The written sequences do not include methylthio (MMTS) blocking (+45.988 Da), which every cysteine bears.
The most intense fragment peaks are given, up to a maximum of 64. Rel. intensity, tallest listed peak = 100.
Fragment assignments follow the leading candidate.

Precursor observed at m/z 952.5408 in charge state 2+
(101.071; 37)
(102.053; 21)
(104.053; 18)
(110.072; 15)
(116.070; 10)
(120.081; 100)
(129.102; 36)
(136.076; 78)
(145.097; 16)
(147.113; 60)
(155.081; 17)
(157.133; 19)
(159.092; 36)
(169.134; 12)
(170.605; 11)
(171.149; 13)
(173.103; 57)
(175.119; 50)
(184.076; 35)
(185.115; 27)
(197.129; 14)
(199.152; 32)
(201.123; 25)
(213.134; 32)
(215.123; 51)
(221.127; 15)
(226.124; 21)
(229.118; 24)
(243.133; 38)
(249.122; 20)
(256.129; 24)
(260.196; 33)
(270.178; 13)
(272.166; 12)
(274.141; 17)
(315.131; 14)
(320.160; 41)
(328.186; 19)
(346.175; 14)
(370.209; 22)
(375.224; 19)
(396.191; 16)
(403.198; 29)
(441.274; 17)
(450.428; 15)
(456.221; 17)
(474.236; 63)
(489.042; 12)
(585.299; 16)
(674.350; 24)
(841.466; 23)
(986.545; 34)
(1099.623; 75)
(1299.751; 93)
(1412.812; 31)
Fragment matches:
m/z 147.113: y1 +K
m/z 260.196: y2 +L
m/z 375.224: y3 +D
m/z 986.545: y8
m/z 1099.623: y9 +L
m/z 1299.751: y11 +SI
m/z 1412.812: y12 +I
m/z 274.141: b3 +TAT
m/z 129.102: y1-H2O
m/z 841.466: y7-NH3
m/z 155.081: b2-H2O
m/z 256.129: b3-H2O
m/z 403.198: b4-H2O
m/z 474.236: b5-H2O
m/z 674.350: b7-H2O
m/z 145.097: a2
m/z 201.123: internal IS
m/z 221.127: internal TF-CO
m/z 229.118: internal ID
m/z 243.133: internal LE
m/z 249.122: internal TF
m/z 320.160: internal ATF
m/z 370.209: internal LQQ
m/z 101.071: immonium Q
m/z 120.081: immonium F
Candidate: TATFAISILQQLEIDLK
Conf.: medium
Alternative assignments: TATFAISLLQQLEIDLK (very low)
I/L variants: identical fragment masses.

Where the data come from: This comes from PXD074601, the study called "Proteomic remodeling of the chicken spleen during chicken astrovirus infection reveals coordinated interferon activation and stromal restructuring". The origin of the sample is Gallus gallus. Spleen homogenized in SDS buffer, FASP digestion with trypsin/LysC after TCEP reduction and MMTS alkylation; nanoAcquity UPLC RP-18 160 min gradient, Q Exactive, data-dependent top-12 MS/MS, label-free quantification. Sample details: strain: specific-pathogen-free White Leghorn; material: spleen; time: 4 days post-infection. Proteolytic enzyme: trypsin. MS instrument: Q Exactive.